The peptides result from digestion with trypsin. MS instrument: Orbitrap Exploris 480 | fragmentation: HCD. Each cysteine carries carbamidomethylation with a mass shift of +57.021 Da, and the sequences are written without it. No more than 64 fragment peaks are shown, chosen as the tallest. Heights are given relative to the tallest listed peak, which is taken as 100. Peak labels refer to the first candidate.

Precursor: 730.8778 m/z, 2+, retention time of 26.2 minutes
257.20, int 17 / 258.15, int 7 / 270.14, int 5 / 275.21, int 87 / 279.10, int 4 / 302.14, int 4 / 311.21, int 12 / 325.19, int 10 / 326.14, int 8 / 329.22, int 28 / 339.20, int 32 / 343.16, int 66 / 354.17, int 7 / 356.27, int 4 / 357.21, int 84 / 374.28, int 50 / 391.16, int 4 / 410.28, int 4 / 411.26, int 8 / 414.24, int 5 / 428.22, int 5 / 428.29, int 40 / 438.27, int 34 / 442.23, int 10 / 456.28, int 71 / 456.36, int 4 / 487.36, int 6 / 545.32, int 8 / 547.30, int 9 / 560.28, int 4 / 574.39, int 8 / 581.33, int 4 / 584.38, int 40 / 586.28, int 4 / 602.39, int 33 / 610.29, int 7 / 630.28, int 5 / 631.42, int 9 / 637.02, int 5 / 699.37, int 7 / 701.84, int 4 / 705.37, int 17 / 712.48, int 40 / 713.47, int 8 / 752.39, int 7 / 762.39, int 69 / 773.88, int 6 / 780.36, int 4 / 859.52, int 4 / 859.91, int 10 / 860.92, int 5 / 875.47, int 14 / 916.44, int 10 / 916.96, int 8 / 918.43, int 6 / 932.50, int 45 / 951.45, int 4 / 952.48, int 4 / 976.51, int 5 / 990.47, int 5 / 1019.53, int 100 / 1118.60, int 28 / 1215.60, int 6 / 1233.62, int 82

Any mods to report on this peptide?
The answer is no.

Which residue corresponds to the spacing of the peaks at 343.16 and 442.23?
The spacing comes out at 99.07. That corresponds to valine (V), residue mass 99.07.

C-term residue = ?
It is arginine (R).

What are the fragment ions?
y4 at 547.30, y6 at 705.37, y7 at 762.39, y8 at 875.47, y9 at 932.50, y10 at 1019.53, y11 at 1118.60, y12 at 1233.62, b3 at 343.16, b4 at 442.23, b6 at 586.28, b7 at 699.37, y12-H2O at 1215.60, b3-NH3 at 326.14, a4 at 414.24, SGL internal at 258.15, DVS internal at 302.14, VSGL internal at 357.21

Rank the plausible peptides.
NIDVSGLGGTSWVR (almost certain, 99%)

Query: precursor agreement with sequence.
Compared with the calculated m/z (730.8782), the error amounts to -0.6 ppm.

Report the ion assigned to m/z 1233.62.
m/z 1233.62 is y12: the last 12 residues (DVSGLGGTSWVR), charge 1+.